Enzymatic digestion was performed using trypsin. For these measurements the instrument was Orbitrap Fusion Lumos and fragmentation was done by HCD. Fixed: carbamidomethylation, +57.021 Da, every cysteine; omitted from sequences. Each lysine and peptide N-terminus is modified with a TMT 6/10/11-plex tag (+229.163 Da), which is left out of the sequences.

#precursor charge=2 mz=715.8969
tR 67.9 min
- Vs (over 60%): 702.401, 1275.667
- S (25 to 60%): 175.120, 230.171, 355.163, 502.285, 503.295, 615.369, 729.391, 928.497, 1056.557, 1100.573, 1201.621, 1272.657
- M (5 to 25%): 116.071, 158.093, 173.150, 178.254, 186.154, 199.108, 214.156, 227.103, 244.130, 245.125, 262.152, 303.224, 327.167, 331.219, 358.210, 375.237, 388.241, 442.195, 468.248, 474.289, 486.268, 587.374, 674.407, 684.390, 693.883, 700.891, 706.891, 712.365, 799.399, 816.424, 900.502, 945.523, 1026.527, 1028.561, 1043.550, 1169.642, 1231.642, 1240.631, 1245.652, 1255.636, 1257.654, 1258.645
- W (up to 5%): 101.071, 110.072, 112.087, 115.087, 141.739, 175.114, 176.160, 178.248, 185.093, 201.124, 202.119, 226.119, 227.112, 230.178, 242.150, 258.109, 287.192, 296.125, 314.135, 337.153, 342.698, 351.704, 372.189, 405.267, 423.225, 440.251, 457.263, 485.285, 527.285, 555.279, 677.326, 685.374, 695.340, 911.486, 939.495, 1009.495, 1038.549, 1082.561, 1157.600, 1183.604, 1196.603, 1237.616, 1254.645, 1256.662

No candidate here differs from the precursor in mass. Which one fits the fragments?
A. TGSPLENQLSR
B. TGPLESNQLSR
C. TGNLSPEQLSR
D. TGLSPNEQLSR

Answer: C, TGNLSPEQLSR.

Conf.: firm, 99%
What each peak is: {"immonium Q": 101.071, "immonium R-NH3": 112.087, "y1-NH3": 158.093, "y1": 175.120, "internal SP": 185.093, "internal PE-CO": 199.108, "internal LS": 201.124, "internal QL-CO": 214.156, "internal PE": 227.103, "cleaved tag": 230.171, "internal QL": 242.150, "y2-NH3": 245.125, "internal EQ": 258.109, "y2": 262.152, "internal SPE-H2O": 296.125, "a1": 303.224, "internal SPE": 314.135, "b1": 331.219, "internal PEQ-H2O": 337.153, "internal PEQ": 355.163, "y3-NH3": 358.210, "internal GNLS": 372.189, "y3": 375.237, "b2": 388.241, "internal SPEQ": 442.195, "internal PEQL": 468.248, "a3": 474.289, "y4-H2O": 485.285, "y4-NH3": 486.268, "b3": 502.285, "y4": 503.295, "internal PEQLS": 555.279, "a4": 587.374, "b4": 615.369, "a5": 674.407, "b5-H2O": 684.390, "b5-NH3": 685.374, "b5": 702.401, "parent-H2O^2": 706.891, "y6-NH3": 712.365, "y6": 729.391, "y7-NH3": 799.399, "y7": 816.424, "a7": 900.502, "b7": 928.497, "y9-NH3": 1026.527, "a8": 1028.561, "b8-H2O": 1038.549, "y9": 1043.550, "b8": 1056.557, "y10-H2O": 1082.561, "y10": 1100.573, "b9": 1169.642, "b10": 1256.662}